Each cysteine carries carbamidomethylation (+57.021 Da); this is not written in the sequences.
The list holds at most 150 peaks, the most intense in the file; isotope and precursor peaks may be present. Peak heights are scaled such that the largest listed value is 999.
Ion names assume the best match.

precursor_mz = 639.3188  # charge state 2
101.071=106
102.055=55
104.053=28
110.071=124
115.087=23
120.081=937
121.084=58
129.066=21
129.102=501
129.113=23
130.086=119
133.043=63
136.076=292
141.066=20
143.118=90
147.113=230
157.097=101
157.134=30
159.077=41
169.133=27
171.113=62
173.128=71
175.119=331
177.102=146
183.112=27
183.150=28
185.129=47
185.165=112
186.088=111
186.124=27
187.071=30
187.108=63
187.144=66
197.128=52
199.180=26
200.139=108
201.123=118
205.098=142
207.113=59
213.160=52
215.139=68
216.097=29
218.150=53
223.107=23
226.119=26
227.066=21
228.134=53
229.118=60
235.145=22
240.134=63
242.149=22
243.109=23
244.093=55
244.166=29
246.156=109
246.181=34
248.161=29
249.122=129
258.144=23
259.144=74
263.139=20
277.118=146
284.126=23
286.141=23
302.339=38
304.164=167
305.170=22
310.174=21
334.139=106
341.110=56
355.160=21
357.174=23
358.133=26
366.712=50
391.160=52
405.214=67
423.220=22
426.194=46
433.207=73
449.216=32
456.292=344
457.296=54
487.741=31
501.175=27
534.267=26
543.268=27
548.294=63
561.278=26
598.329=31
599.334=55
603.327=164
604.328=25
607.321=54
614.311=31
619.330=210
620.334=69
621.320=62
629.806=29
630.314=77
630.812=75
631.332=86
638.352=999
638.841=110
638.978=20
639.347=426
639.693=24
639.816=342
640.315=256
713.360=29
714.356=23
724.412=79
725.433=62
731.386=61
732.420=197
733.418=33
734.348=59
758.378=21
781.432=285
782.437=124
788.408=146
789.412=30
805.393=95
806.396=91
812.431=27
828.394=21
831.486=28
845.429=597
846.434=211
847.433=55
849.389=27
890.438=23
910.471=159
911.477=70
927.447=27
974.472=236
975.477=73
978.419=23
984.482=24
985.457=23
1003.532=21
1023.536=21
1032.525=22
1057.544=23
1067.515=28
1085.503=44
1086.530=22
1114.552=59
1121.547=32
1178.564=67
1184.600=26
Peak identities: 175.119 = y1+; 246.156 = y2+; 456.292 = y4+; 603.327 = y5+; 731.386 = y6+; 788.408 = y7+; 845.429 = y8+; 423.220 = y8++; 974.472 = y9+; 487.741 = y9++; 1121.547 = y10+; 561.278 = y10++; 1178.564 = y11+; 157.097 = b2+; 304.164 = b3+; 433.207 = b4+; 724.412 = y7-CH4SO+; 781.432 = y8-CH4SO+; 828.394 = y8-NH3+; 910.471 = y9-CH4SO+; 1057.544 = y10-CH4SO+; 1085.503 = b11-H2O+; 129.102 = a2+; 405.214 = a4+; 607.321 = prec-CH4SO++; 630.314 = prec-H2O++; 157.134 = int(LA-CO); 159.077 = int(EG-CO); 177.102 = int(GF-CO); 185.129 = int(LA); 186.088 = int(GQ); 187.071 = int(EG); 205.098 = int(GF); 243.109 = int(GGQ); 244.093 = int(EGG); 249.122 = int(FE-CO); 277.118 = int(FE); 334.139 = int(GFE); 391.160 = int(GFEG); 101.071 = immonium Q; 102.055 = immonium E; 104.053 = immonium M; 120.081 = immonium F; 129.113 = immonium R; 121.084 = immonium F M+1; 305.170 = b3+ M+1; 457.296 = y4+ M+1; 604.328 = y5+ M+1; 630.812 = prec-H2O++ M+1; 782.437 = y8-CH4SO+ M+1; 789.412 = y7+ M+1; 846.434 = y8+ M+1; 847.433 = y8+ M+2; 911.477 = y9-CH4SO+ M+1; 975.477 = y9+ M+1
Peptide: VGFEGGQM(+15.99)PLAR (0.99)
Modifications: oxidation on M8
Monoisotopic mass: 1276.6234 Da
Share of listed intensity explained: 50%
Bonds covered: 10 of 11
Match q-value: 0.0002

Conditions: The peptides result from digestion with trypsin.